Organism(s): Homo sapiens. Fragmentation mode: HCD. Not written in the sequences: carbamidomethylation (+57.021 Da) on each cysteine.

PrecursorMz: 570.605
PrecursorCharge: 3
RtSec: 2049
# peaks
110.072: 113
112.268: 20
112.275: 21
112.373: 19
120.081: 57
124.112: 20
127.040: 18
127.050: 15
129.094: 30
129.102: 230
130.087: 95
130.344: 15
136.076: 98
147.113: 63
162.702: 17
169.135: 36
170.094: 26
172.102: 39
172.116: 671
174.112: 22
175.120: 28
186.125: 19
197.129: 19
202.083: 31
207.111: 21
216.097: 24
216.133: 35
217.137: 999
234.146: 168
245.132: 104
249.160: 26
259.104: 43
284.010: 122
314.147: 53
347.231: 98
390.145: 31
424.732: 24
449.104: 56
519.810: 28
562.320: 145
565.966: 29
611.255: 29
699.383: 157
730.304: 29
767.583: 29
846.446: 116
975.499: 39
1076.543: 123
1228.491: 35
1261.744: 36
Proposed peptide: MLGSNMTEFHSQISK, 99%
Formula: C72H116N20O24S2
Explained intensity: 62%
Protein match: Cytoplasmic dynein 1 heavy chain 1 (DYNC1H1, Q14204)
Residues: 1134-1148
Species: Homo sapiens
Observed mass: 1708.793 Da
Interpreted peaks:
* 217.137 = a2
* 129.102 = y1-H2O
* 234.146 = y2
* 699.383 = y6
* 562.320 = y5
* 1076.543 = y9
* 846.446 = y7
* 110.072 = imm H
* 245.132 = b2
* 347.231 = y3
* 130.087 = y1-NH3
* 147.113 = y1
* 120.081 = imm F
* 259.104 = internal GSN
* 975.499 = y8
* 216.133 = y2-H2O
* 390.145 = internal GSNM
* 202.083 = internal SN
* 216.097 = internal SQ